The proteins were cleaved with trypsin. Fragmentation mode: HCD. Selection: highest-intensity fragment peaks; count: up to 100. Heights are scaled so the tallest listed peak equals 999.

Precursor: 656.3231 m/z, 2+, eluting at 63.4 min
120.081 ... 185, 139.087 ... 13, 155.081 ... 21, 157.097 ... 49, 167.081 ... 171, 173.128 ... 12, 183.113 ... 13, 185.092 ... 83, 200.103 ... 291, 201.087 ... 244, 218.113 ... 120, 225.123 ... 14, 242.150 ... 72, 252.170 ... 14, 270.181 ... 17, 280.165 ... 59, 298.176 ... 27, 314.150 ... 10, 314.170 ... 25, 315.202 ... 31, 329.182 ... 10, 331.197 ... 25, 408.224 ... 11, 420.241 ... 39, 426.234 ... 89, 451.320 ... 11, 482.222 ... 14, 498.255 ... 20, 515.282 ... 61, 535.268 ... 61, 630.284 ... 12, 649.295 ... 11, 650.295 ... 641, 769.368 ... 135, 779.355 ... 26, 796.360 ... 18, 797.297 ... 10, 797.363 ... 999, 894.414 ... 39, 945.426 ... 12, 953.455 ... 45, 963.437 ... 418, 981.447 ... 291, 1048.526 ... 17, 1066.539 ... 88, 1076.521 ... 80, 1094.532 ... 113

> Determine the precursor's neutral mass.
It comes to 1310.632 Da, via (m/z − 1.00728) × 2.

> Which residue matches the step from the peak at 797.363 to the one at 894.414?
Taking the difference yields 97.051, in agreement with proline (P), residue mass 97.053.

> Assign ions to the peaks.
218.11: y2+ | 331.20: y3+ | 515.28: y5+ | 420.24: b1+ | 535.27: b2+ | 650.30: b3+ | 797.36: b4+ | 894.41: b5+ | 981.45: b6+ | 1094.53: b7+ | 200.10: y2-H2O+ | 201.09: y2-NH3+ | 314.17: y3-NH3+ | 498.26: y5-NH3+ | 779.36: b4-H2O+ | 963.44: b6-H2O+ | 1076.52: b7-H2O+ | 769.37: a4+ | 953.46: a6+ | 1066.54: a7+ | 157.10: int. PS-CO | 167.08: int. PS-H2O | 185.09: int. PS | 242.15: int. LQ | 280.17: int. PSL-H2O | 298.18: int. PSL | 329.18: int. SLQ | 426.23: int. PSLQ | 120.08: immonium F

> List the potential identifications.
[+304.2071]-DDDFPSLQA
Probability correct: 99%

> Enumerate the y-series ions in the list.
y2, y3 and y5.